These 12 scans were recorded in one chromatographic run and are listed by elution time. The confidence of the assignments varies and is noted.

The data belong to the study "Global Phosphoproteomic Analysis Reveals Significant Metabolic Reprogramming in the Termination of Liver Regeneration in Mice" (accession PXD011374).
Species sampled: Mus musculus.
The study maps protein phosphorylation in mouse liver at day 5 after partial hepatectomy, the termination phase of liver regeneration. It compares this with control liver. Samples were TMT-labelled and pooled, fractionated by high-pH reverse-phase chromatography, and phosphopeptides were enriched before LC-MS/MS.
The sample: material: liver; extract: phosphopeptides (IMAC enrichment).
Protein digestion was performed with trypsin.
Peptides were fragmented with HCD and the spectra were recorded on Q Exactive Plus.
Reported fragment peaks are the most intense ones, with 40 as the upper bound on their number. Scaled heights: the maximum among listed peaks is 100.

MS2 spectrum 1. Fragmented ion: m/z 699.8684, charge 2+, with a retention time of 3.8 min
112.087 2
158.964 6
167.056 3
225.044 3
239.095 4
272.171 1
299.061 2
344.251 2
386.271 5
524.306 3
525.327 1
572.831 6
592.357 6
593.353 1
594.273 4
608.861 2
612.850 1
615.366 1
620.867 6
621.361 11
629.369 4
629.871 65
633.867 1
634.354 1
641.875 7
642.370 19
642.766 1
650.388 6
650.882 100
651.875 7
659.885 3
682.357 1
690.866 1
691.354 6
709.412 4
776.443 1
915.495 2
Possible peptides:
1) (tmt)-RHS(ph)PSPRPR (confidence 95%)
Precursor error: -1.6 ppm | Backbone bonds with an ion: 4 of 8 | Source protein: Serine/arginine repetitive matrix protein 1 (Srrm1, Q52KI8) | Residues: 700-708
Fragment assignments: 112.087 immonium R-NH3, 272.171 y(2), 386.271 b(1), 525.327 y(4), 592.357 b(3)-H3PO4, 650.882 parent-H3PO4²⁺, 690.866 parent-H2O²⁺, 691.354 parent-NH3²⁺, 709.412 y(6), 776.443 b(5)-H3PO4, 915.495 y(8)-H3PO4

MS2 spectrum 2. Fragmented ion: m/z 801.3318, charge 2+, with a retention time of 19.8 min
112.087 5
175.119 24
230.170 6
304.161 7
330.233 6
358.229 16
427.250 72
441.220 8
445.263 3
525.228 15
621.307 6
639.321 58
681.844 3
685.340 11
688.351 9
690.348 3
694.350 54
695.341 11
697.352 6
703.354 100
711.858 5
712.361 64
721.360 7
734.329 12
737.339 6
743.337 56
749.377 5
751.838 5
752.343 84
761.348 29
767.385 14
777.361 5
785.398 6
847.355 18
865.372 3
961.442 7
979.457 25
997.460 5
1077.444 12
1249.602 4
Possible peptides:
1) (tmt)-QS(ph)PSSS(ph)PTHER (confidence 80%)
2) (tmt)-QS(ph)PSS(ph)SPTHER (confidence 10%)
3) (tmt)-QS(ph)PS(ph)SSPTHER (confidence 5%)
The doubt is over which residue is modified.
Source protein: Choline-phosphate cytidylyltransferase A (Pcyt1a, P49586) | Residues: 318-328
Fragment assignments, assuming the first: 112.087 immonium R-NH3, 175.119 y(1), 230.170 intact tag, 304.161 y(2), 330.233 a(1), 358.229 b(1), 427.250 b(2)-H3PO4, 441.220 y(3), 525.228 b(2), 621.307 y(5)-H2O, 639.321 y(5), 752.343 parent-H3PO4²⁺, 865.372 b(6)-H3PO4, 979.457 y(9)-H3PO4, 1077.444 y(9)

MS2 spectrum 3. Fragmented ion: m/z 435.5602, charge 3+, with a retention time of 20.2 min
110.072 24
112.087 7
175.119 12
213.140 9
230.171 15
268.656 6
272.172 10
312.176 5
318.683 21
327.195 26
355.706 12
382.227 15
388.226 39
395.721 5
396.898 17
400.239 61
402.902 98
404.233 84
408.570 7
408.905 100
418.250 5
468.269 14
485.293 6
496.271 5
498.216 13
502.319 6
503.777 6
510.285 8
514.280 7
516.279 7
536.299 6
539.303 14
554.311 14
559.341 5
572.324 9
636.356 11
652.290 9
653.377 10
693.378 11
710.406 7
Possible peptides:
1) (tmt)-TS(ph)PGPAGRPR (confidence 85%)
2) (tmt)-T(ph)SPGPAGRPR (confidence 10%)
The doubt is over which residue is modified.
Precursor error: -1.0 ppm | Backbone bonds with an ion: 6 of 9 | Source protein: NOC2 like nucleolar associated transcriptional repressor (Noc2l, J3QK52) | Residues: 59-68
Fragment assignments, assuming the first: 112.087 immonium R-NH3, 175.119 y(1), 230.171 intact tag, 272.172 y(2), 318.683 y(6)-NH3²⁺, 327.195 y(6)²⁺, 355.706 y(7)²⁺, 395.721 y(8)-NH3²⁺, 400.239 b(2)-H3PO4, 402.902 parent-H3PO4³⁺, 404.233 y(8)²⁺, 468.269 y(4)-NH3, 485.293 y(4), 498.216 b(2), 539.303 y(5)-NH3, 554.311 b(4)-H3PO4, 636.356 y(6)-NH3, 652.290 b(4), 653.377 y(6), 693.378 y(7)-NH3, 710.406 y(7)

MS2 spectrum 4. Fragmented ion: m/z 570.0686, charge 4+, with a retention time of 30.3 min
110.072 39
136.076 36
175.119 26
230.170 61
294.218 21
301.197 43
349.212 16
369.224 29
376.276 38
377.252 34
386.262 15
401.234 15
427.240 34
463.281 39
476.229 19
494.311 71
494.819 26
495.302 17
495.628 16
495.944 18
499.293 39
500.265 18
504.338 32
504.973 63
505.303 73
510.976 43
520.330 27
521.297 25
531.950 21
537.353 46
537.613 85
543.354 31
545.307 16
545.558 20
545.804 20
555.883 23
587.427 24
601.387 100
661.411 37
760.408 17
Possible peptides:
1) (tmt)-K(tmt)PPS(ph)HPPPHYPGAK(tmt) (confidence 90%)
Precursor error: +0.6 ppm | Backbone bonds with an ion: 5 of 13 | Source protein: Dysferlin (Dysf, Q9ESD7) | Residues: 190-203
Fragment assignments: 110.072 immonium H, 136.076 immonium Y, 230.170 intact tag, 294.218 b(1)²⁺, 301.197 y(4)²⁺, 376.276 y(1), 427.240 b(7)³⁺, 494.311 b(5)-H3PO4²⁺, 504.338 y(3), 587.427 b(1), 601.387 y(4)

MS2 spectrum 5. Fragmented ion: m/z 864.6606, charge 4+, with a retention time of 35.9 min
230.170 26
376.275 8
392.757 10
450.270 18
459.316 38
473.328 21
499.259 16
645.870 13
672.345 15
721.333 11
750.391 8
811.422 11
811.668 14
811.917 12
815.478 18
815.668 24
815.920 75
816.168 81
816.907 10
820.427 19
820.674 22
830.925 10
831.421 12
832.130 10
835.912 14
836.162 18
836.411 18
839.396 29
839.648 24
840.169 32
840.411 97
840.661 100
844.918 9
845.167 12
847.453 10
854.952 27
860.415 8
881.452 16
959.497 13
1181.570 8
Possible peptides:
1) (tmt)-QK(tmt)S(ph)DAEEDGVTGS(ph)QDEEDSK(tmt)PK(tmt) (confidence 60%)
2) (tmt)-QK(tmt)S(ph)DAEEDGVT(ph)GSQDEEDSK(tmt)PK(tmt) (confidence 30%)
3) something unlisted (confidence 10%)
The doubt is over which residue is modified.
Source protein: Calnexin (Canx, P35564) | Residues: 551-572
Fragment assignments, assuming the first: 230.170 intact tag, 376.275 y(1), 392.757 b(3)-H3PO4²⁺, 450.270 b(4)-H3PO4²⁺, 459.316 y(4)²⁺, 473.328 y(2), 499.259 b(4)²⁺, 645.870 y(7)²⁺, 672.345 b(8)-H3PO4²⁺, 721.333 b(8)²⁺, 750.391 b(10)-H3PO4²⁺, 840.169 parent-H3PO4⁴⁺

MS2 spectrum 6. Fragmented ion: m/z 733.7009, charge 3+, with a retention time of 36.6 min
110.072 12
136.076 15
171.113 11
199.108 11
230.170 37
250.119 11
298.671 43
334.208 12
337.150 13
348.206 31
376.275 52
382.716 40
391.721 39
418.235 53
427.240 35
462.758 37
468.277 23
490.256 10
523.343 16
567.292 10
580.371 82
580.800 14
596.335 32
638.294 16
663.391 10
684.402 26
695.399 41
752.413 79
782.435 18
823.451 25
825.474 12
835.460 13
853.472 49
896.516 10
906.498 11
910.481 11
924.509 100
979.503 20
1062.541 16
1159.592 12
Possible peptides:
1) (tmt)-THQVSAAPTS(ph)SAGDGFK(tmt) (confidence 80%)
2) (tmt)-THQVSAAPTSS(ph)AGDGFK(tmt) (confidence 15%)
The doubt is over which residue is modified.
Source protein: Sterol carrier protein 2 (Scp2, P32020) | Residues: 416-432
Fragment assignments, assuming the first: 110.072 immonium H, 171.113 int PT-CO, 199.108 int PT, 230.170 intact tag, 298.671 b(3)²⁺, 348.206 b(4)²⁺, 376.275 y(1), 382.716 b(5)-H2O²⁺, 391.721 b(5)²⁺, 418.235 b(6)-H2O²⁺, 427.240 b(6)²⁺, 462.758 b(7)²⁺, 468.277 b(2), 490.256 y(8)-H3PO4²⁺, 523.343 y(2), 580.371 y(3), 596.335 b(3), 638.294 y(10)²⁺, 695.399 b(4), 752.413 y(5), 782.435 b(5), 823.451 y(6), 825.474 a(6), 835.460 b(6)-H2O, 853.472 b(6), 896.516 a(7), 906.498 b(7)-H2O, 910.481 y(7), 924.509 b(7), 979.503 y(8)-H3PO4

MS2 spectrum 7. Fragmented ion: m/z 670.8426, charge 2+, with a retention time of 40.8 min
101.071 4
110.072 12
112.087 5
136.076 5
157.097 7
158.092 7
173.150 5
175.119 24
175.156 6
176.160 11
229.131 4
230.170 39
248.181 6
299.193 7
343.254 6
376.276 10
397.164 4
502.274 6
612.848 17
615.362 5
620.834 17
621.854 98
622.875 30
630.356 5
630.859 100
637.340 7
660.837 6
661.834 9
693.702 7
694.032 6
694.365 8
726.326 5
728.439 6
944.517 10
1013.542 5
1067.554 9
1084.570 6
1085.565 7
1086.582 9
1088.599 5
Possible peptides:
1) (tmt)-S(ph)SELLGQAAR (confidence 98%)
Precursor error: +0.5 ppm | Backbone bonds with an ion: 5 of 9 | Source protein: BLOC-1-related complex subunit 7 (Borcs7, Q9CRC6) | Residues: 44-53
Fragment assignments: 101.071 immonium Q, 112.087 immonium R-NH3, 158.092 y(1)-NH3, 175.119 y(1), 229.131 y(2)-NH3, 230.170 intact tag, 397.164 b(1), 502.274 y(5), 615.362 y(6), 621.854 parent-H3PO4²⁺, 661.834 parent-H2O²⁺, 726.326 b(4), 728.439 y(7), 944.517 y(9)

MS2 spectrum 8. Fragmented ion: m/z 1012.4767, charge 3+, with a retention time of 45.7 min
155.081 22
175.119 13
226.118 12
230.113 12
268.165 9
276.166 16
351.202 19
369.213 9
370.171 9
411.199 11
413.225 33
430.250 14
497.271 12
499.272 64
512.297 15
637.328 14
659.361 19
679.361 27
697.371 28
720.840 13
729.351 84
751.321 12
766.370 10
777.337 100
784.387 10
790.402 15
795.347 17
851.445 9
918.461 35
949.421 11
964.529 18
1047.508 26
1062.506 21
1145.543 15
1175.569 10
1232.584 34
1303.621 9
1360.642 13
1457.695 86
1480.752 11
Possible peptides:
1) (tmt)-AES(ph)PTPGLTQGTEPGAGQEGAMFVHTR (confidence 99%)
Precursor error: +0.8 ppm | Backbone bonds with an ion: 17 of 26 | Source protein: Vacuolar fusion protein MON1 homolog A (Mon1a, Q6PDG8) | Residues: 29-55
Fragment assignments: 155.081 int PG, 175.119 y(1), 226.118 int PGA, 230.113 int TQ, 268.165 int PGL, 276.166 y(2), 369.213 int TPGL, 411.199 int PGAGQ, 413.225 y(3), 430.250 b(2), 497.271 int PGLTQ, 499.272 b(3)-H3PO4, 512.297 y(4), 659.361 y(5), 697.371 b(5)-H3PO4, 720.840 y(14)-NH3²⁺, 729.351 y(14)²⁺, 777.337 b(5)-H2O, 790.402 y(6), 795.347 b(5), 851.445 b(7)-H3PO4, 918.461 y(8), 949.421 b(7), 964.529 b(8)-H3PO4, 1047.508 y(9), 1062.506 b(8), 1145.543 b(9)-H2O, 1175.569 y(10), 1232.584 y(11), 1303.621 y(12), 1360.642 y(13), 1457.695 y(14), 1480.752 b(13)-H3PO4

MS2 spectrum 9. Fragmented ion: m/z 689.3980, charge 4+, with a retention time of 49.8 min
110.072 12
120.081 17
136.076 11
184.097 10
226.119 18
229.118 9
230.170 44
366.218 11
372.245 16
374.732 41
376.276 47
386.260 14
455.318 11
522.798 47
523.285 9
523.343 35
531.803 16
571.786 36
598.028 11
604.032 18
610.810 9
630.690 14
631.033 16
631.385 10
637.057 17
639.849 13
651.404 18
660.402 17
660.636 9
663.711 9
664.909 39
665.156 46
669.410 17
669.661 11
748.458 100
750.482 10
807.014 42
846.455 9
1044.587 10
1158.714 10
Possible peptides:
1) (tmt)-K(tmt)SS(ph)WDPK(tmt)PITVPQFK(tmt) (confidence 60%)
2) (tmt)-K(tmt)S(ph)SWDPK(tmt)PITVPQFK(tmt) (confidence 40%)
The doubt is over which residue is modified.
Source protein: Protein DOP1B (Dop1b, Q3UHQ6) | Residues: 677-691
Fragment assignments, assuming the first: 120.081 immonium F, 226.119 int PQ, 230.170 intact tag, 366.218 y(4)-NH3²⁺, 372.245 b(3)-H3PO4²⁺, 374.732 y(4)²⁺, 376.276 y(1), 455.318 int PK(tmt), 522.798 b(5)-H3PO4²⁺, 523.343 y(2), 571.786 b(5)²⁺, 651.404 y(3), 664.909 parent-H3PO4⁴⁺, 665.156 parent-H3PO4⁴⁺ 13C, 748.458 y(4), 807.014 y(10)²⁺, 1044.587 b(5)-H3PO4, 1158.714 y(8)

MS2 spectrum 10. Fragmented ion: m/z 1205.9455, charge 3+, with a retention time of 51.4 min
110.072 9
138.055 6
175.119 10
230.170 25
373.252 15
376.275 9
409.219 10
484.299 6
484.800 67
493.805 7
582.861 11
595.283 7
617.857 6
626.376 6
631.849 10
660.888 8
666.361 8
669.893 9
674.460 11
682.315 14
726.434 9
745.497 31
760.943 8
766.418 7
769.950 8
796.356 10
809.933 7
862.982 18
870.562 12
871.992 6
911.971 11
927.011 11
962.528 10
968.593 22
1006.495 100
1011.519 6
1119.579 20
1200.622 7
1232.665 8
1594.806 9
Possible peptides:
1) (tmt)-SK(tmt)APGS(ph)PVSSLSADQASSSTLLPLNSGEFSR (confidence 99%)
Precursor error: -2.4 ppm | Backbone bonds with an ion: 13 of 30 | Source protein: Tether containing UBX domain for GLUT4 (Aspscr1, Q8VBT9) | Residues: 188-218
Fragment assignments: 175.119 y(1), 230.170 intact tag, 373.252 b(3)²⁺, 409.219 y(3), 484.800 b(6)-H3PO4²⁺, 582.861 b(8)-H3PO4²⁺, 595.283 y(5), 626.376 b(9)-H3PO4²⁺, 631.849 b(8)²⁺, 666.361 b(9)-H2O²⁺, 669.893 b(10)-H3PO4²⁺, 674.460 b(2), 682.315 y(6), 726.434 b(11)-H3PO4²⁺, 745.497 b(3), 766.418 b(11)-H2O²⁺, 769.950 b(12)-H3PO4²⁺, 796.356 y(7), 809.933 b(12)-H2O²⁺, 862.982 b(14)-H3PO4²⁺, 911.971 b(14)²⁺, 927.011 b(15)-H3PO4²⁺, 962.528 b(16)-H3PO4²⁺, 968.593 b(6)-H3PO4, 1006.495 y(9), 1011.519 b(16)²⁺, 1119.579 y(10), 1232.665 y(11), 1594.806 y(15)

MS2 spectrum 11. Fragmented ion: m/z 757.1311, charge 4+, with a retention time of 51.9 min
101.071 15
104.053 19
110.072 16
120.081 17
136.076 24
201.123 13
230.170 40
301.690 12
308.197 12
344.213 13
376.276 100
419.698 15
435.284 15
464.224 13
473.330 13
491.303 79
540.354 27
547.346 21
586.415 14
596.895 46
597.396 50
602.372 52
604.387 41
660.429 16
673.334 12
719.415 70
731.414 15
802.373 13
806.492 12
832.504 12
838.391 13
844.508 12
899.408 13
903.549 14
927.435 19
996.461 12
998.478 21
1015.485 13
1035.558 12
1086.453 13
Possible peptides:
1) (tmt)-NPDGDDDQVIQVTITAVNVENAGQQR (confidence 60%)
2) something unlisted (confidence 40%)
Fragment assignments: 101.071 immonium Q, 230.170 intact tag, 344.213 b(1), 673.334 y(6), 802.373 y(7), 1015.485 y(9), 1086.453 b(8)

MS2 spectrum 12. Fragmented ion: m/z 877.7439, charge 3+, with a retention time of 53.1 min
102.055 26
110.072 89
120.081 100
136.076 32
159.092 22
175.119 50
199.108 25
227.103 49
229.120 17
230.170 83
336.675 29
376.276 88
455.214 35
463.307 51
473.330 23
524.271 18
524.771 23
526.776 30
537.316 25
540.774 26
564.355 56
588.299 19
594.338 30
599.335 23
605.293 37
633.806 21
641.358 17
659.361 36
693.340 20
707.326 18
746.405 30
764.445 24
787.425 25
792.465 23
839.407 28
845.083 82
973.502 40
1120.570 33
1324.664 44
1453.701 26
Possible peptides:
1) (tmt)-RAS(ph)DSNTHEGFFWQGLWQR (confidence 85%)
2) (tmt)-RASDSNT(ph)HEGFFWQGLWQR (confidence 15%)
The doubt is over which residue is modified.
Precursor error: +3.0 ppm | Backbone bonds with an ion: 7 of 18 | Source protein: F-box only protein 6 (Fbxo6, Q9QZN4) | Residues: 274-292
Fragment assignments, assuming the first: 102.055 immonium E, 110.072 immonium H, 120.081 immonium F, 159.092 immonium W, 175.119 y(1), 230.170 intact tag, 540.774 b(8)-H3PO4²⁺, 605.293 b(9)-H3PO4²⁺, 633.806 b(10)-H3PO4²⁺, 641.358 b(4)-H3PO4, 659.361 y(5), 787.425 y(6), 845.083 parent-H3PO4³⁺, 973.502 y(7), 1120.570 y(8), 1324.664 y(10), 1453.701 y(11)